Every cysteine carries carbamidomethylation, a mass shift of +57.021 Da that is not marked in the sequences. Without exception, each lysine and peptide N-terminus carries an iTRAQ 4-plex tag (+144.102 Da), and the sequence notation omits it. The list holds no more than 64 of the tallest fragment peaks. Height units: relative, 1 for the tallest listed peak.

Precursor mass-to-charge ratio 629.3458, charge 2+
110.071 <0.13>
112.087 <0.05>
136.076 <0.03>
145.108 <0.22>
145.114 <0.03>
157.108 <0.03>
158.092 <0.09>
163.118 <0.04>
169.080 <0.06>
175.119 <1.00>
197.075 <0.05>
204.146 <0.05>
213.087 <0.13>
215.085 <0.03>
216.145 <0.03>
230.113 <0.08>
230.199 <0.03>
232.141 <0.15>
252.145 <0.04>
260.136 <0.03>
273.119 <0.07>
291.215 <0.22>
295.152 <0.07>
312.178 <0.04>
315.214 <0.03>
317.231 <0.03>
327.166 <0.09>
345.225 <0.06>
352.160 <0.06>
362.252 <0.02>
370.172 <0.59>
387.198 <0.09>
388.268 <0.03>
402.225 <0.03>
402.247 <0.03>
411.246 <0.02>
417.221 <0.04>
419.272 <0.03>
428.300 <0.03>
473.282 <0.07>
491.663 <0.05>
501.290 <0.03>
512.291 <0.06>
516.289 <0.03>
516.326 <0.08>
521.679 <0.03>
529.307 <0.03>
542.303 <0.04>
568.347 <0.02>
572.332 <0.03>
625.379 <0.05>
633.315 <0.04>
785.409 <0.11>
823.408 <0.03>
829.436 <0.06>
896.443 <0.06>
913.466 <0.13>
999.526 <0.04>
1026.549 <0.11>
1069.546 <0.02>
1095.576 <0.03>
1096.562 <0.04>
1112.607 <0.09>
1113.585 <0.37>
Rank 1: SIQCLTVHR, confident, 99%
PTMs: only the fixed ones
Theoretical neutral mass: 1256.6781 Da
Precursor mass error: -0.9 ppm
Share of listed intensity explained: 47%
Organism: Mus musculus
Residues whose order the peaks leave open: none
Marked peaks:
- y(1), 175.12
- y(2), 312.18
- y(3), 411.25
- y(4), 512.29
- y(5), 625.38
- y(6), 785.41
- y(7), 913.47
- y(8), 1026.55
- b(1), 232.14
- b(2), 345.23
- b(3), 473.28
- b(4), 633.32
- y(1)-18, 157.11
- y(1)-17, 158.09
- y(2)-17, 295.15
- y(7)-17, 896.44
- b(6)-18, 829.44
- a(1), 204.15
- a(2), 317.23
- immonium H, 110.07
- immonium R-17, 112.09
- intact tag, 145.11

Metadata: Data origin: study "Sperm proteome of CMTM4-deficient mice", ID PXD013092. This sample is of Mus musculus origin. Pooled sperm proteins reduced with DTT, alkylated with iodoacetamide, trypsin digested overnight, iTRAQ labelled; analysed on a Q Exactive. Recorded for this sample: material: sperm; itraq mix: Cmtm4 knockout and wild type. Cleavage enzyme: trypsin. Recorded on Q Exactive.